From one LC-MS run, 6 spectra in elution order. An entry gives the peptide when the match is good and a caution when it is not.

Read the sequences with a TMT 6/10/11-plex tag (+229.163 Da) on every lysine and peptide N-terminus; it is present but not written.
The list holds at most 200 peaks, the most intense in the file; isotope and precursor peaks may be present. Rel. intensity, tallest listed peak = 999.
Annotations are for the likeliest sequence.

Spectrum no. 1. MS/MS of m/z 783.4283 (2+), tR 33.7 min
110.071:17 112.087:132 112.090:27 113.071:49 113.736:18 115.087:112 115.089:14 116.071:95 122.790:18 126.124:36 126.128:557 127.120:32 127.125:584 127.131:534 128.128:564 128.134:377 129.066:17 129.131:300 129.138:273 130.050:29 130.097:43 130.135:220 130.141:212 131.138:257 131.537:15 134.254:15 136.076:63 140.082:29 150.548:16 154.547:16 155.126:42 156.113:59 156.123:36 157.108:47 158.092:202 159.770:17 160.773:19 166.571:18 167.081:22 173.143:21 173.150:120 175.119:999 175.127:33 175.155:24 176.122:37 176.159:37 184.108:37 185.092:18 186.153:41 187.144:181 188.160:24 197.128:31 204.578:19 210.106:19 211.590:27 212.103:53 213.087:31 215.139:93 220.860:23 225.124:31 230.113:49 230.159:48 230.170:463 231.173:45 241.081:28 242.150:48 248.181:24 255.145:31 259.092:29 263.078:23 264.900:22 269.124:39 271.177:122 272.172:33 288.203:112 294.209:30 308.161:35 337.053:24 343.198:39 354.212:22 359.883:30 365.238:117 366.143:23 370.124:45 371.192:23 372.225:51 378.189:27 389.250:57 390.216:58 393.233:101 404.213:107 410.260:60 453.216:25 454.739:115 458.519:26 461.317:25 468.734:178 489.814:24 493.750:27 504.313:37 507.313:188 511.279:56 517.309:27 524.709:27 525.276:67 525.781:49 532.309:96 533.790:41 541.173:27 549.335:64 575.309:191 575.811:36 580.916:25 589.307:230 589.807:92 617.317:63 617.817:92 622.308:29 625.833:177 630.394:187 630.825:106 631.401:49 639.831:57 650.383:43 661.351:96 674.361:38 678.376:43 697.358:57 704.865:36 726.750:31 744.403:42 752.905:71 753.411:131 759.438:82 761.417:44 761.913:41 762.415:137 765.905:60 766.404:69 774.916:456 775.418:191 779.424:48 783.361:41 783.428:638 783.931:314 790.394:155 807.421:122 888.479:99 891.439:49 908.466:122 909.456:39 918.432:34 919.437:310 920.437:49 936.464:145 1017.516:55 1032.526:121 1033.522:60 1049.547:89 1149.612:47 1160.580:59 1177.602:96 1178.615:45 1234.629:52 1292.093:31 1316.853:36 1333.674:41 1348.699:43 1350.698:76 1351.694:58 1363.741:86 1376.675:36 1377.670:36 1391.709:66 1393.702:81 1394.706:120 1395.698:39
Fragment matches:
m/z 112.087: imm. R-NH3
m/z 126.124: tag reporter
m/z 126.128: tag reporter
m/z 127.120: tag reporter
m/z 127.125: tag reporter
m/z 127.131: tag reporter
m/z 128.128: tag reporter
m/z 128.134: tag reporter
m/z 129.131: tag reporter
m/z 129.138: tag reporter
m/z 130.135: tag reporter
m/z 130.141: tag reporter
m/z 131.138: tag reporter
m/z 136.076: imm. Y
m/z 157.108: y1-H2O
m/z 158.092: y1-NH3
m/z 175.119: y1
m/z 176.122: y1 iso1
m/z 187.144: int. TL-CO
m/z 197.128: int. TL-H2O
m/z 212.103: int. QT-H2O
m/z 215.139: int. TL
m/z 230.113: int. QT
m/z 230.170: cleaved tag
m/z 231.173: cleaved tag iso1
m/z 241.081: int. EE-H2O
m/z 242.150: int. LQ
m/z 259.092: int. EE
m/z 271.177: y2-NH3
m/z 288.203: y2
m/z 343.198: int. LQT
m/z 365.238: a1
m/z 371.192: int. ELQ
m/z 372.225: y3-NH3
m/z 389.250: y3
m/z 393.233: b1
m/z 468.734: b5++
m/z 517.309: y4
m/z 525.276: b6++
m/z 525.781: b6++ iso1
m/z 532.309: b2-NH3
m/z 549.335: b2
m/z 589.307: b7++
m/z 589.807: b7++ iso1
m/z 630.394: y5
m/z 630.825: b8-H2O++
m/z 631.401: y5 iso1
m/z 639.831: b8++
m/z 650.383: a3
m/z 661.351: b3-NH3
m/z 678.376: b3
m/z 759.438: y6
m/z 774.916: parent-NH3++
m/z 775.418: parent-NH3++ iso1
m/z 779.424: a4
m/z 783.428: parent++
m/z 783.931: parent++ iso1
m/z 790.394: b4-NH3
m/z 807.421: b4
m/z 888.479: y7
m/z 908.466: a5
m/z 919.437: b5-NH3
m/z 920.437: b5-NH3 iso1
m/z 936.464: b5
m/z 1017.516: y8
m/z 1032.526: b6-NH3
m/z 1033.522: b6-NH3 iso1
m/z 1049.547: b6
m/z 1149.612: a7
m/z 1160.580: b7-NH3
m/z 1177.602: b7
m/z 1178.615: b7 iso1
Likeliest peptide: YREEELQTLR
Posterior probability: 0.99
Runners-up: nothing close

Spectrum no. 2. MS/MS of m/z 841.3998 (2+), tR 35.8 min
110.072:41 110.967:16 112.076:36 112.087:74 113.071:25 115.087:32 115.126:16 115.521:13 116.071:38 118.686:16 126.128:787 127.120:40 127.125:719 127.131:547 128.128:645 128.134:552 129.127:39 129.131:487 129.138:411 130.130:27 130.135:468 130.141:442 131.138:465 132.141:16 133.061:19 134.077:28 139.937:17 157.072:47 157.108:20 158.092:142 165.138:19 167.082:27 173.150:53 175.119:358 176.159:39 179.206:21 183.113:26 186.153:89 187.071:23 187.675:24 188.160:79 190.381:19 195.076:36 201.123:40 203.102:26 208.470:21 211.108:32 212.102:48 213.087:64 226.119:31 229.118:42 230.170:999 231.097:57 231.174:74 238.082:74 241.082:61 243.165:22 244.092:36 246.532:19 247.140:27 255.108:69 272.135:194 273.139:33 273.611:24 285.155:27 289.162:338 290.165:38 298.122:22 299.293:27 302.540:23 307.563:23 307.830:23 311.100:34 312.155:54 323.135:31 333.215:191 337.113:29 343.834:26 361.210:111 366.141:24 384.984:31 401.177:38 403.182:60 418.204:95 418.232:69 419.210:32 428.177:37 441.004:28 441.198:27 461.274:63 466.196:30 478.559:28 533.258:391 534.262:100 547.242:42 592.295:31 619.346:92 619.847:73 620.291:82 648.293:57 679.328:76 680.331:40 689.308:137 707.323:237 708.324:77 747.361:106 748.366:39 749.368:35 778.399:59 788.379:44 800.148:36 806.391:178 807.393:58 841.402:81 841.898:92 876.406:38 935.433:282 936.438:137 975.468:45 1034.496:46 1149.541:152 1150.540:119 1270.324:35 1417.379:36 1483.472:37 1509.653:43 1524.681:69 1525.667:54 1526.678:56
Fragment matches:
m/z 112.087: imm. R-NH3
m/z 126.128: tag reporter
m/z 127.120: tag reporter
m/z 127.125: tag reporter
m/z 127.131: tag reporter
m/z 128.128: tag reporter
m/z 128.134: tag reporter
m/z 129.127: tag reporter
m/z 129.131: tag reporter
m/z 129.138: tag reporter
m/z 130.130: tag reporter
m/z 130.135: tag reporter
m/z 130.141: tag reporter
m/z 131.138: tag reporter
m/z 132.141: tag reporter iso1
m/z 157.108: y1-H2O
m/z 158.092: y1-NH3
m/z 175.119: y1
m/z 183.113: int. VT-H2O
m/z 201.123: int. VT
m/z 203.102: int. TE-CO
m/z 211.108: int. VE-H2O
m/z 213.087: int. TE-H2O
m/z 229.118: int. VE
m/z 230.170: cleaved tag
m/z 231.097: int. TE
m/z 231.174: cleaved tag iso1
m/z 244.092: int. EN
m/z 272.135: y2-NH3
m/z 273.139: y2-NH3 iso1
m/z 289.162: y2
m/z 290.165: y2 iso1
m/z 333.215: a1
m/z 361.210: b1
m/z 401.177: y3-NH3
m/z 403.182: int. SSVE
m/z 418.204: y3
m/z 418.232: b2
m/z 419.210: y3 iso1
m/z 533.258: b3
m/z 534.262: b3 iso1
m/z 547.242: y4
m/z 592.295: a4
m/z 620.291: b4
m/z 648.293: y5
m/z 679.328: a5
m/z 680.331: a5 iso1
m/z 689.308: b5-H2O
m/z 707.323: b5
m/z 708.324: b5 iso1
m/z 747.361: y6
m/z 748.366: y6 iso1
m/z 749.368: y6 iso2
m/z 778.399: a6
m/z 788.379: b6-H2O
m/z 806.391: b6
m/z 807.393: b6 iso1
m/z 841.402: parent++
m/z 841.898: parent++ iso1
m/z 876.406: y7
m/z 935.433: b7
m/z 936.438: b7 iso1
m/z 975.468: y8
m/z 1034.496: b8
m/z 1149.541: y10
m/z 1150.540: y10 iso1
Likeliest peptide: MGDSSVEVTEENR
Posterior probability: 0.99
Runners-up: nothing close

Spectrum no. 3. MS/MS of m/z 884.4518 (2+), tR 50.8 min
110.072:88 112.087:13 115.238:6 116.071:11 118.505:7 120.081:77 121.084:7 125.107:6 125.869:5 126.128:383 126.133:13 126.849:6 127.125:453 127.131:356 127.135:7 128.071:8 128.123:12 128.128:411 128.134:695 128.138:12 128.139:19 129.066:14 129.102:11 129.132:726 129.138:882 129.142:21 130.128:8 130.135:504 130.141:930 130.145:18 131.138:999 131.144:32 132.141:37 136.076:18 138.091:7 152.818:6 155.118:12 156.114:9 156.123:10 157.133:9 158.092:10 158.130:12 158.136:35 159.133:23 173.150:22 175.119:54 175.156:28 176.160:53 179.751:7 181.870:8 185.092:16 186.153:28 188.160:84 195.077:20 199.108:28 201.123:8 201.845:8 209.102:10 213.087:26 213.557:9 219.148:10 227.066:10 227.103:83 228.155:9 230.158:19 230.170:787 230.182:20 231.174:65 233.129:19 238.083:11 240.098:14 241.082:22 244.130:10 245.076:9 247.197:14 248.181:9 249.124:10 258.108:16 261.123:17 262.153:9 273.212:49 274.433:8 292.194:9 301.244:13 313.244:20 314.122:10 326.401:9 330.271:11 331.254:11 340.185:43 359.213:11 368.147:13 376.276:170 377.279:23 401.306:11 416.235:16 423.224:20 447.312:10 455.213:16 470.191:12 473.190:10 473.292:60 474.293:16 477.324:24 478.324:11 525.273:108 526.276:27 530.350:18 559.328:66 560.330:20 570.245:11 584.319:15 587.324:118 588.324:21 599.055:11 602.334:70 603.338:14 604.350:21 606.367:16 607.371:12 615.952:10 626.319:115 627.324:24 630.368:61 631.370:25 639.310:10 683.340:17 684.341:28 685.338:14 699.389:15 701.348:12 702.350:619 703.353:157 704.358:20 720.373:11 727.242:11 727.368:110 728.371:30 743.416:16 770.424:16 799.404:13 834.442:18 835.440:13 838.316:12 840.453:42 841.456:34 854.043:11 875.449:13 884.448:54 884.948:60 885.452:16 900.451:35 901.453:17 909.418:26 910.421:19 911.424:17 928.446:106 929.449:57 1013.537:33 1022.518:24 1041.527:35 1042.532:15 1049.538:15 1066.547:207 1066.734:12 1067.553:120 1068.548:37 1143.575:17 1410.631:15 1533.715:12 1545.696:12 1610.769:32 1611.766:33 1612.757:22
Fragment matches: no ion series assigned
Likeliest peptide: no peptide assigned

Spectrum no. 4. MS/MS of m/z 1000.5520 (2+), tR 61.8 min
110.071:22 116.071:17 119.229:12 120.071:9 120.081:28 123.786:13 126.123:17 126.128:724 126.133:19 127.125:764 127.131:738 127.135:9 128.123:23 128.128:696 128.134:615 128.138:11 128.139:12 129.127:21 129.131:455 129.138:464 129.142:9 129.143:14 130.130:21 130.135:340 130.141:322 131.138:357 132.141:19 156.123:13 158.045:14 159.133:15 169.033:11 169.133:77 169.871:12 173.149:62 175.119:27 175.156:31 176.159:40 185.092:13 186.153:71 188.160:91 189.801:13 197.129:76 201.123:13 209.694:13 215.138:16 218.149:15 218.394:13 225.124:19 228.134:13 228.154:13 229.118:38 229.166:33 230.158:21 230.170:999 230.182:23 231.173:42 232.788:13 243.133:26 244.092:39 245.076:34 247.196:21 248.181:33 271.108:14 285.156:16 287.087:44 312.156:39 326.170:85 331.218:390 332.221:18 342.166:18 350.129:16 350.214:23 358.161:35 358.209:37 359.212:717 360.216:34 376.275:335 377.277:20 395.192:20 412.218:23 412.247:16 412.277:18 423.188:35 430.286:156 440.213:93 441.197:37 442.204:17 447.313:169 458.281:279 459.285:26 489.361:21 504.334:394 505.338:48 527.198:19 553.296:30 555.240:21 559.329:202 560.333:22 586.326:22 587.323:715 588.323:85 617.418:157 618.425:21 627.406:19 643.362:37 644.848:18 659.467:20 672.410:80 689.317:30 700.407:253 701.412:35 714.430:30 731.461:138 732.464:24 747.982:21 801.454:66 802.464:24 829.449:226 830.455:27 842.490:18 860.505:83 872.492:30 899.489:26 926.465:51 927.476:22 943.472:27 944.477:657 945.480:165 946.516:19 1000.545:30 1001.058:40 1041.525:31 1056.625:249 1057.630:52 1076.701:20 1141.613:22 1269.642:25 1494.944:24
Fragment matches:
m/z 126.123: tag reporter
m/z 126.128: tag reporter
m/z 126.133: tag reporter
m/z 127.125: tag reporter
m/z 127.131: tag reporter
m/z 127.135: tag reporter
m/z 128.123: tag reporter
m/z 128.128: tag reporter
m/z 128.134: tag reporter
m/z 128.138: tag reporter
m/z 128.139: tag reporter
m/z 129.127: tag reporter
m/z 129.131: tag reporter
m/z 129.138: tag reporter
m/z 129.142: tag reporter
m/z 129.143: tag reporter
m/z 130.130: tag reporter
m/z 130.135: tag reporter
m/z 130.141: tag reporter
m/z 131.138: tag reporter
m/z 132.141: tag reporter iso1
m/z 169.133: int. PV-CO
m/z 197.129: int. PV
m/z 201.123: int. VE-CO
m/z 215.138: int. EL-CO
m/z 225.124: int. EL-H2O
m/z 228.134: int. NI
m/z 229.118: int. VE
m/z 230.170: cleaved tag
m/z 231.173: cleaved tag iso1
m/z 243.133: int. EL
m/z 244.092: int. EN
m/z 245.076: int. ED
m/z 285.156: int. NIG
m/z 312.156: int. DPV
m/z 326.170: int. PVE
m/z 331.218: a1
m/z 332.221: a1 iso1
m/z 358.161: int. LED
m/z 359.212: b1
m/z 360.216: b1 iso1
m/z 376.275: y1
m/z 377.277: y1 iso1
m/z 430.286: a2
m/z 440.213: int. PVEN
m/z 441.197: int. EDPV
m/z 442.204: int. EDPV iso1
m/z 447.313: y2
m/z 458.281: b2
m/z 459.285: b2 iso1
m/z 504.334: y3
m/z 505.338: y3 iso1
m/z 553.296: int. PVENI
m/z 559.329: a3
m/z 560.333: a3 iso1
m/z 586.326: y9++
m/z 587.323: b3
m/z 588.323: b3 iso1
m/z 617.418: y4
m/z 618.425: y4 iso1
m/z 672.410: a4
m/z 700.407: b4
m/z 701.412: b4 iso1
m/z 714.430: y5-NH3
m/z 731.461: y5
m/z 732.464: y5 iso1
m/z 801.454: a5
m/z 802.464: a5 iso1
m/z 829.449: b5
m/z 830.455: b5 iso1
m/z 842.490: y6-H2O
m/z 860.505: y6
m/z 926.465: b6-H2O
m/z 927.476: b6-H2O iso1
m/z 944.477: b6
m/z 945.480: b6 iso1
m/z 1000.545: parent++
m/z 1041.525: b7
m/z 1056.625: y8
m/z 1057.630: y8 iso1
m/z 1269.642: b9
Likeliest peptide: EVELEDPVENIGAK
Posterior probability: 0.99
Runners-up: nothing close

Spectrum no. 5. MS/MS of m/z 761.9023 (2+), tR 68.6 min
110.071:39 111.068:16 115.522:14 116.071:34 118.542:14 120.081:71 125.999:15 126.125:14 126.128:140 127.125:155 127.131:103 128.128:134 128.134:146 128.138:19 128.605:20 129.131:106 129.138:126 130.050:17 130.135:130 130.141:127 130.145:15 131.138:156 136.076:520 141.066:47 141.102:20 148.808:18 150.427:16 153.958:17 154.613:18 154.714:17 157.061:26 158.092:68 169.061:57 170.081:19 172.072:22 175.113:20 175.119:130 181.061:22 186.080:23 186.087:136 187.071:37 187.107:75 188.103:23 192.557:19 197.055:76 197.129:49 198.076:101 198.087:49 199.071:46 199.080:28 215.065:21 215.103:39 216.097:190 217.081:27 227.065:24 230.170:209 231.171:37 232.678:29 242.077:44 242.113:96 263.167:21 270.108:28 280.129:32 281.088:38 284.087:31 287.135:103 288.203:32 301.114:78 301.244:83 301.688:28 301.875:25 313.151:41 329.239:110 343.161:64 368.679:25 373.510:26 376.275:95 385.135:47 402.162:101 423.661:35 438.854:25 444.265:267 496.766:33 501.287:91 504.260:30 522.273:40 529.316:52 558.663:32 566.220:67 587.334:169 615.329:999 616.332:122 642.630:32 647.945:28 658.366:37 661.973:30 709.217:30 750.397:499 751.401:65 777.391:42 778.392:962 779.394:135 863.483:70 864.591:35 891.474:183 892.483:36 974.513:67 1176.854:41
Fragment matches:
m/z 126.125: tag reporter
m/z 126.128: tag reporter
m/z 127.125: tag reporter
m/z 127.131: tag reporter
m/z 128.128: tag reporter
m/z 128.134: tag reporter
m/z 128.138: tag reporter
m/z 129.131: tag reporter
m/z 129.138: tag reporter
m/z 130.135: tag reporter
m/z 130.141: tag reporter
m/z 130.145: tag reporter
m/z 131.138: tag reporter
m/z 136.076: imm. Y
m/z 158.092: int. NA-CO
m/z 172.072: int. GN
m/z 186.087: int. NA
m/z 187.071: int. AD
m/z 187.107: int. DV-CO
m/z 188.103: int. TN-CO
m/z 198.087: int. TN-H2O
m/z 215.103: int. DV
m/z 216.097: int. TN
m/z 230.170: cleaved tag
m/z 231.171: cleaved tag iso1
m/z 287.135: int. TNA
m/z 301.114: int. NAD
m/z 301.244: a1
m/z 329.239: b1
m/z 402.162: int. TNAD
m/z 444.265: b2
m/z 501.287: b3
m/z 587.334: a4
m/z 615.329: b4
m/z 616.332: b4 iso1
m/z 750.397: a5
m/z 751.401: a5 iso1
m/z 778.392: b5
m/z 779.394: b5 iso1
m/z 863.483: a6
m/z 891.474: b6
m/z 892.483: b6 iso1
m/z 974.513: b7-H2O
Likeliest peptide: VDGNYITNADVI
Posterior probability: 0.45
Runners-up: other (confidence 0.55)

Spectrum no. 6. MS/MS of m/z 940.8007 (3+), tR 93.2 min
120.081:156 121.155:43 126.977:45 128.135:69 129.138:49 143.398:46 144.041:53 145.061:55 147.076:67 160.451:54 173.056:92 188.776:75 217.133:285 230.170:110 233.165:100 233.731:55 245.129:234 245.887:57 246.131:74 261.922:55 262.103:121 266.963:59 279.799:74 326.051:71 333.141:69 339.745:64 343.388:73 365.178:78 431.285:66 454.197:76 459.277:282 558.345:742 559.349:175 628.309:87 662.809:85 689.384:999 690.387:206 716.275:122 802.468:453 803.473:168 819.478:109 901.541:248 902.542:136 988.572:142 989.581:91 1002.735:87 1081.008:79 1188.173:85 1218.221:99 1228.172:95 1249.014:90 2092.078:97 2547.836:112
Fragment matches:
m/z 120.081: imm. F
m/z 128.135: tag reporter
m/z 129.138: tag reporter
m/z 145.061: int. DG-CO
m/z 147.076: y2
m/z 173.056: int. DG
m/z 217.133: int. PF-CO
m/z 230.170: cleaved tag
m/z 245.129: int. PF
m/z 246.131: int. PF iso1
m/z 262.103: y3
m/z 333.141: y4
m/z 431.285: a3
m/z 459.277: b3
m/z 558.345: b4
m/z 559.349: b4 iso1
m/z 689.384: b5
m/z 690.387: b5 iso1
m/z 802.468: b6
m/z 803.473: b6 iso1
m/z 901.541: b7
m/z 902.542: b7 iso1
m/z 988.572: b8
m/z 989.581: b8 iso1
Likeliest peptide: GTAVMLVSPTDGTDEIANPFIEADGA
Posterior probability: 0.90
Runners-up: nothing close

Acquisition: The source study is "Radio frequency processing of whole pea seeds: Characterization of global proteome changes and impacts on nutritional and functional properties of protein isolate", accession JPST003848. Sample: Lathyrus oleraceus subsp. oleraceus. Proteins were digested with trypsin. Acquisition: HCD on Q Exactive.